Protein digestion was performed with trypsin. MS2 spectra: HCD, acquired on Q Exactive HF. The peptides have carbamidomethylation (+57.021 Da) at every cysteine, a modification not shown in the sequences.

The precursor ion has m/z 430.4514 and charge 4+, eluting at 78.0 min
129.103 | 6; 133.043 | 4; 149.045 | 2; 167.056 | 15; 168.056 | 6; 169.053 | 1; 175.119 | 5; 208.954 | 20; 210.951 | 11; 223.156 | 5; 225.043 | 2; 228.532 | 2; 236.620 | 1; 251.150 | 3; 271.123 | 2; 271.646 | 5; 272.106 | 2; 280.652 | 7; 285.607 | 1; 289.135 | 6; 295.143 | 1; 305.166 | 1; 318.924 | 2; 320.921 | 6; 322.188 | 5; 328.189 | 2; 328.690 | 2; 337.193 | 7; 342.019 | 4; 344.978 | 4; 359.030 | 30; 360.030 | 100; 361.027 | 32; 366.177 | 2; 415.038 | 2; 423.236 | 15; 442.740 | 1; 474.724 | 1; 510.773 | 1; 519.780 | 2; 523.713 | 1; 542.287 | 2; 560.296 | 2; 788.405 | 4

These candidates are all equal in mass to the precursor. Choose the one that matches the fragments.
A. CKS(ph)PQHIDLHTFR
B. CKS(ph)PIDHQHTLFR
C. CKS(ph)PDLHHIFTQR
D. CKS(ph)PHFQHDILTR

Answer: A

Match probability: 98%
Matched peaks:
* 175.119 = y1
* 322.188 = y2
* 423.236 = y3
* 560.296 = y4
* 280.652 = y4^2
* 337.193 = y5^2
* 788.405 = y6
* 519.780 = y8^2
* 289.135 = b2
* 523.713 = b8^2
* 305.166 = y2-NH3
* 542.287 = y4-H2O
* 271.646 = y4-H2O^2
* 328.189 = y5-H2O^2
* 442.740 = y7-NH3^2
* 510.773 = y8-H2O^2
* 271.123 = b2-H2O
* 272.106 = b2-NH3
* 474.724 = b8-H3PO4^2
* 133.043 = a1
* 366.177 = int HID